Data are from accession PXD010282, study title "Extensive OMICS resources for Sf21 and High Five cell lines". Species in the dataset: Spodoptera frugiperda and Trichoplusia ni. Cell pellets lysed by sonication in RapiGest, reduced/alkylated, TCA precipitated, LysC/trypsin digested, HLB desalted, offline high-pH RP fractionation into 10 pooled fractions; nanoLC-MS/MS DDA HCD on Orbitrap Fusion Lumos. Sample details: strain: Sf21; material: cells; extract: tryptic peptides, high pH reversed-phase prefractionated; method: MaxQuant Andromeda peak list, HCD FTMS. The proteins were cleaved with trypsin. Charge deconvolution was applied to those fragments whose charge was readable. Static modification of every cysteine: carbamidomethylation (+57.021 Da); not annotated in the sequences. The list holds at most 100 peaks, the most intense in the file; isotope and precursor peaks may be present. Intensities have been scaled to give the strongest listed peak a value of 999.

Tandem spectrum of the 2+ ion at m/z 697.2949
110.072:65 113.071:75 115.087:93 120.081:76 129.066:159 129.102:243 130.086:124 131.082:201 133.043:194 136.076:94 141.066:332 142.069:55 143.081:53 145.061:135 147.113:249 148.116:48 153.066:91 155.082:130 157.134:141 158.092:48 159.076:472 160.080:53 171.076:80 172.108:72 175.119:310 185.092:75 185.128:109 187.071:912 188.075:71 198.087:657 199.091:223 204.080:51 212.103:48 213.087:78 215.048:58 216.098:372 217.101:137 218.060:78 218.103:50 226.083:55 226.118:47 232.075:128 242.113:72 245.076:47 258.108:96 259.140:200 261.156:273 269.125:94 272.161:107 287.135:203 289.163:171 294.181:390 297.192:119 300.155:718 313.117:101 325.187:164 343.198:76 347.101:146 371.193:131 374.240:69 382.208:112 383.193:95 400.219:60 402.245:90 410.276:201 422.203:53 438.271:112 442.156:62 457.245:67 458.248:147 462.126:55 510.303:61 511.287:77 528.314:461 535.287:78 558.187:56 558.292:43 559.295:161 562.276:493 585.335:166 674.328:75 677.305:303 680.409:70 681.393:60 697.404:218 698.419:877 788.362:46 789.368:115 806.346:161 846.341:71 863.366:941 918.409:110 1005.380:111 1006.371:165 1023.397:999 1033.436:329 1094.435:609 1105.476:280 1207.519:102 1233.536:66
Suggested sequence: GELACGEDCLNR (firm)
Mods: only the fixed ones
Precursor mass error: -0.7 ppm
Share of listed intensity explained: 44%
Bonds covered: 10 of 11
Order taken from the database: G1-E2
Assignments:
imm C(cam): 133.043
int LA-CO: 157.134
y1-NH3: 158.092
a2: 159.076
a2 M+1: 160.080
y1: 175.119
int LA: 185.128
b2: 187.071
b2 M+1: 188.075
int AC-CO: 204.080
int CG: 218.060
int AC: 232.075
int ED: 245.076
a3: 272.161
y2: 289.163
b3: 300.155
a4: 343.198
int CGE: 347.101
b4: 371.193
y3: 402.245
int CGED: 462.126
y4: 562.276
y5: 677.305
y6: 806.346
y7-NH3: 846.341
y7: 863.366
y8-H2O: 1005.380
y8-NH3: 1006.371
y8: 1023.397
y9: 1094.435
y10: 1207.519